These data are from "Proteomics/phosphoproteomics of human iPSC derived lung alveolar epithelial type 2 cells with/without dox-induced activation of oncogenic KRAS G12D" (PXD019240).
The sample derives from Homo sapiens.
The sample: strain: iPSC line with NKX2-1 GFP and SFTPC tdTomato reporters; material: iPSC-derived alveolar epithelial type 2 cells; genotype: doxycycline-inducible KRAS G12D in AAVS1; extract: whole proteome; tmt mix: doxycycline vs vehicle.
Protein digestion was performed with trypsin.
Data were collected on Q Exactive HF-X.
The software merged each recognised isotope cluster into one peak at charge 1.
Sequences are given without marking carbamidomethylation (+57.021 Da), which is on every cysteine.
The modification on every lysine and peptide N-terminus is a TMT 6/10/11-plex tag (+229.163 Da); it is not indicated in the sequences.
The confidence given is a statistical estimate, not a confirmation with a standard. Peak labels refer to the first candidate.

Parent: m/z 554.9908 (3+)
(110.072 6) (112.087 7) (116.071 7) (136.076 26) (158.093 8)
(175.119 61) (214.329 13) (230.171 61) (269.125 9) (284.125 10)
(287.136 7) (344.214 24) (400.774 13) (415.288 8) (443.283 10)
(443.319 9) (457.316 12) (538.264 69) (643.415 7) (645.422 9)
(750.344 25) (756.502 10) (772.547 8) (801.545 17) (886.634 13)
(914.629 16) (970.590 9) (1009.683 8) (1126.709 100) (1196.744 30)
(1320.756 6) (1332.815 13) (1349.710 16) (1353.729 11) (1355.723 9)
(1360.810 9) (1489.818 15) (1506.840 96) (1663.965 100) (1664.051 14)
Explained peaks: y1 +R = 175.119, y4 +AYE = 538.264, y6 +PD = 750.344, b1 +N = 344.214, b2 +V = 443.283, b3++ +K = 400.774, b4++ +L = 457.316, b7 +PDA = 1196.744, y1-NH3 = 158.093, y2-NH3 = 287.136, a2 = 415.288, a3 = 772.547, internal PDA = 284.125, imm(R-NH3) = 112.087, imm(Y) = 136.076, intact tag = 230.171
Leading candidate: NVKLPDAYER
Estimated probability: 0.99
Close rivals: none in contention
Mods: only the fixed ones
Molecular formula: C69[13C]8H125N17[15N]2O21
Theoretical neutral mass: 1661.9507 Da
Precursor mass error: -0.0 ppm
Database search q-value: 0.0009
Protein match: Glucose-6-phosphate 1-dehydrogenase (G6PD, P11413)
Protein positions: 430-439